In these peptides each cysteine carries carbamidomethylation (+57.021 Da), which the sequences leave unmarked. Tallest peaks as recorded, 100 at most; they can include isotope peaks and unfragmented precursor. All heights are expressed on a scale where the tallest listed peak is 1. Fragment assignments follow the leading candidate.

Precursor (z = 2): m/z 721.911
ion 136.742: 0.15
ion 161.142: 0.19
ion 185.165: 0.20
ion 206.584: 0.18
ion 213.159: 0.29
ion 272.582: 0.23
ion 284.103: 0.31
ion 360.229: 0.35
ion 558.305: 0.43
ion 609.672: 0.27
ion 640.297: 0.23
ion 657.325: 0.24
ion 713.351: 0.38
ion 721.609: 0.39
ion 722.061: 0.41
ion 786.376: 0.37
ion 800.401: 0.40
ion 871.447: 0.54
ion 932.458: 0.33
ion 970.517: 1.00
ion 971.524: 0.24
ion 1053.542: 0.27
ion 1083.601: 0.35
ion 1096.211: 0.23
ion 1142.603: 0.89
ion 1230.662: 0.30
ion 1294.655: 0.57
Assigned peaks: 558.305 [y4], 800.401 [y6], 871.447 [y7], 970.517 [y8], 1083.601 [y9], 1230.662 [y10], 213.159 [b2], 360.229 [b3], 185.165 [a2], 971.524 [y8 isotope]
Best match: VLFIVANQPWQK - confident, 99%
Mods: none
Molecular formula: C70H107N17O16
Monoisotopic mass: 1441.8082 Da
Intensity explained: 42%
Bonds covered: 6 of 11
Taxon: Ferrimicrobium acidiphilum
Precursor neutral mass: 1441.807 Da
Order taken from the database: V1-L2, N7-Q8, P9-K12

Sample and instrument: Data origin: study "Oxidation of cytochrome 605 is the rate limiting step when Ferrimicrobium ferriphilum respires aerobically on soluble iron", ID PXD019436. Derived from Ferrimicrobium acidiphilum DSM 19497. Experimental condition: strain: DSM 19497; material: cells. Peptides were generated by digestion with trypsin. Fragmentation by HCD; spectra measured on Orbitrap Fusion.